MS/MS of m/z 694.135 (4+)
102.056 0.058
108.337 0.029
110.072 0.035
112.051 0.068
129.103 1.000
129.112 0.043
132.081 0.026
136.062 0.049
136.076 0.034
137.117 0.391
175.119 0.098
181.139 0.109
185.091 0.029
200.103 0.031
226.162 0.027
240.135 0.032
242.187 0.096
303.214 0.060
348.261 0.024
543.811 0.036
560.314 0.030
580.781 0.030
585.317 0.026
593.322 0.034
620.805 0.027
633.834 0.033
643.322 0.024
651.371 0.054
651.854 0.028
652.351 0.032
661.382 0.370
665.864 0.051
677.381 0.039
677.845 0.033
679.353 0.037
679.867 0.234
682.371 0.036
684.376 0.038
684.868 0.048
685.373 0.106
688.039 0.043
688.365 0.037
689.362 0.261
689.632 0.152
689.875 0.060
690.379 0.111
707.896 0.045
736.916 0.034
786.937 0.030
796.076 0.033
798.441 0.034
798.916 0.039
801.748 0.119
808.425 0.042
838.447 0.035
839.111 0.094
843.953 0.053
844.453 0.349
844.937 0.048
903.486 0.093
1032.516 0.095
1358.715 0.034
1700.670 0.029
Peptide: LKKTETQEKNTLPTKETIEQEKR via the M+1 peak (0.90)
Modified residues: none
Elemental formula: C118H206N34O42
Monoisotopic mass: 2771.5029 Da
Neutral mass: 2772.511 Da (M+1 peak)
Peak identities:
102.056 0.058 [E immonium]
108.337 0.029 [?]
110.072 0.035 [?]
112.051 0.068 [?]
129.103 1.000 [?]
129.112 0.043 [R immonium]
132.081 0.026 [?]
136.062 0.049 [?]
136.076 0.034 [?]
137.117 0.391 [?]
175.119 0.098 [y1]
181.139 0.109 [?]
185.091 0.029 [?]
200.103 0.031 [?]
226.162 0.027 [?]
240.135 0.032 [?]
242.187 0.096 [b2]
303.214 0.060 [y2]
348.261 0.024 [?]
543.811 0.036 [b9²⁺]
560.314 0.030 [y4]
580.781 0.030 [?]
585.317 0.026 [?]
593.322 0.034 [?]
620.805 0.027 [?]
633.834 0.033 [?]
643.322 0.024 [?]
651.371 0.054 [?]
651.854 0.028 [?]
652.351 0.032 [?]
661.382 0.370 [?]
665.864 0.051 [?]
677.381 0.039 [?]
677.845 0.033 [?]
679.353 0.037 [?]
679.867 0.234 [y11²⁺]
682.371 0.036 [?]
684.376 0.038 [?]
684.868 0.048 [?]
685.373 0.106 [?]
688.039 0.043 [?]
688.365 0.037 [?]
689.362 0.261 [y5]
689.632 0.152 [prec-NH3⁴⁺]
689.875 0.060 [?]
690.379 0.111 [?]
707.896 0.045 [b12²⁺]
736.916 0.034 [?]
786.937 0.030 [y13²⁺]
796.076 0.033 [?]
798.441 0.034 [b14-NH3²⁺]
798.916 0.039 [?]
801.748 0.119 [y20³⁺]
808.425 0.042 [?]
838.447 0.035 [?]
839.111 0.094 [?]
843.953 0.053 [y14²⁺]
844.453 0.349 [y21³⁺]
844.937 0.048 [?]
903.486 0.093 [y7]
1032.516 0.095 [?]
1358.715 0.034 [y11]
1700.670 0.029 [?]

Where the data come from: The sample analysed here came from Homo sapiens. Recorded for this sample: material: cell lysate; method: SILAC, Q Exactive; silac pair: MCF-10A vs MCF-7. Cleavage enzyme: trypsin. The fragments were produced by HCD.